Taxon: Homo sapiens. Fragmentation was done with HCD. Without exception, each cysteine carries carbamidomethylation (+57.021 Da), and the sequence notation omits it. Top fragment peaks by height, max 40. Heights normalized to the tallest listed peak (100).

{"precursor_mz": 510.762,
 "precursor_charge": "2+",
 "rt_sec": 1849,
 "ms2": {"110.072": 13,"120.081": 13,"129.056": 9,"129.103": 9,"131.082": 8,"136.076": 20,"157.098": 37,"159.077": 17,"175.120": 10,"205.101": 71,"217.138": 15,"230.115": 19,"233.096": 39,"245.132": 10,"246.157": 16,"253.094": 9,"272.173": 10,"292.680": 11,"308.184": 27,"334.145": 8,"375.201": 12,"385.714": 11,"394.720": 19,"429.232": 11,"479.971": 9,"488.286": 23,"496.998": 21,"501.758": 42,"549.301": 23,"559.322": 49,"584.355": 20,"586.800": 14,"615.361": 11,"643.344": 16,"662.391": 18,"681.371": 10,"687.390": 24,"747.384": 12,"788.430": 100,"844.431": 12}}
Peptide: TMTQALEAR, 99%
Modified residues: none; Molecular formula: C41H73N13O15S; Calculated monoisotopic mass: 1019.5070 Da; Explained intensity: 51%; Cleavages seen: 7 of 8; Source protein: Cytoplasmic dynein 1 heavy chain 1 (DYNC1H1, Q14204); Order taken from the database: T1-M2
Labelled peaks: 175.120 [y1], 205.101 [a2], 230.115 [int. TQ], 233.096 [b2], 246.157 [y2], 334.145 [b3], 375.201 [y3], 385.714 [y7-H2O++], 394.720 [y7++], 488.286 [y4], 501.758 [precursor-H2O++], 559.322 [y5], 788.430 [y7]